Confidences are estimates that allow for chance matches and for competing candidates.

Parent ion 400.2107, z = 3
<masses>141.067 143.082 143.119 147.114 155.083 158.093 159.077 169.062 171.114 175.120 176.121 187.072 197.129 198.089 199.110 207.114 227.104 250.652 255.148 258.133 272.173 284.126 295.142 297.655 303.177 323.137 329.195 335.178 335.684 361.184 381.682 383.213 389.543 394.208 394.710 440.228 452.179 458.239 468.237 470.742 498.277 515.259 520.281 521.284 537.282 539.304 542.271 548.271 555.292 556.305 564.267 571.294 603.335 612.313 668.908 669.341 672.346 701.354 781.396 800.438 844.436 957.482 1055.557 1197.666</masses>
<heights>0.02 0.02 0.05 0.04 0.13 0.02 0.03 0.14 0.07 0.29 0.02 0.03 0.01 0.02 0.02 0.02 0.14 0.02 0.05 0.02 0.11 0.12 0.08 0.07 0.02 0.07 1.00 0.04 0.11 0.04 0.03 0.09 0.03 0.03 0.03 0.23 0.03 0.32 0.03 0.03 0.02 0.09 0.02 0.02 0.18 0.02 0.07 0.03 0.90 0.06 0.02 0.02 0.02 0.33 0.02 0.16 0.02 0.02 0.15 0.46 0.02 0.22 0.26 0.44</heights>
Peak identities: y1 at 175.120, y2 at 272.173, y4 at 458.239, y5 at 555.292, y1-17 at 158.093, y2-17 at 255.148, y4-18 at 440.228, y5-18 at 537.282, b7-17 at 781.396, precursor-18(3+) at 394.208, internal PGE at 284.126
Best hit: (+57.02)-STERLPGEPR
P(correct): 40%
Other possibilities: STERLPGE(+57.02)PR, 15%; STE(+57.02)RLPGEPR, 15%
Precursor neutral mass: 1197.610 Da

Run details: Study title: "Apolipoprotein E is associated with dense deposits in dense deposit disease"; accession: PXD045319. Material from Homo sapiens was analysed. Recorded for this sample: material: laser-microdissected glomeruli (FFPE kidney biopsy); clinical group: dense deposit disease. For digestion, trypsin was used.